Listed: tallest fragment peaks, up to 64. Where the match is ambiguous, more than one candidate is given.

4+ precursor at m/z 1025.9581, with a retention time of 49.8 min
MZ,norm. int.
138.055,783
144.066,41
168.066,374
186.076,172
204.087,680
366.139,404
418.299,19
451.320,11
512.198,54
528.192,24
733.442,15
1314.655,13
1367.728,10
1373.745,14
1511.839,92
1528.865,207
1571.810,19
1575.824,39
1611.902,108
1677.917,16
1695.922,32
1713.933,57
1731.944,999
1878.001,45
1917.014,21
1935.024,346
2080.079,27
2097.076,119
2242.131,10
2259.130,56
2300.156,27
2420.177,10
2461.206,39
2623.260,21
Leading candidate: [TMTpro]-LSVEC[Carbamidomethyl]ANK[TMTpro] carrying about 2571 Da of N-glycan of unsettled composition, taking the precursor as the M+1 isotope peak (confidence 90%)
Neutral mass: 4099.803 Da
Peaks accounted for:
| m/z | ion |
|---|---|
| 138.055 | HexNAc fragment oxonium |
| 144.066 | HexNAc fragment oxonium |
| 168.066 | HexNAc-2H2O oxonium |
| 186.076 | HexNAc-H2O oxonium |
| 204.087 | HexNAc oxonium |
| 366.139 | HexHexNAc oxonium |
| 418.299 | b1 |
| 451.320 | y1 |
| 512.198 | HexHexNAcFuc oxonium |
| 528.192 | Hex2HexNAc oxonium |
| 733.442 | b4 |
| 1528.865 | Y0 |
| 1731.944 | Y1 |
| 1878.001 | Y1+Fuc |
| 1935.024 | Y2 |
| 2097.076 | Y3 |
| 2259.130 | Y4 |

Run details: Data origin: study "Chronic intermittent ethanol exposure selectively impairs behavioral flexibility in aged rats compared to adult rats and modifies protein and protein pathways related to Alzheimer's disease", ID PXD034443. Origin (species): Rattus norvegicus. Conditions of this sample: material: hippocampus; time: young adult (8 weeks old at start); tmt mix: ethanol gavage and water gavage rats; fraction: 3. Protease used: trypsin. The data come from Q Exactive HF.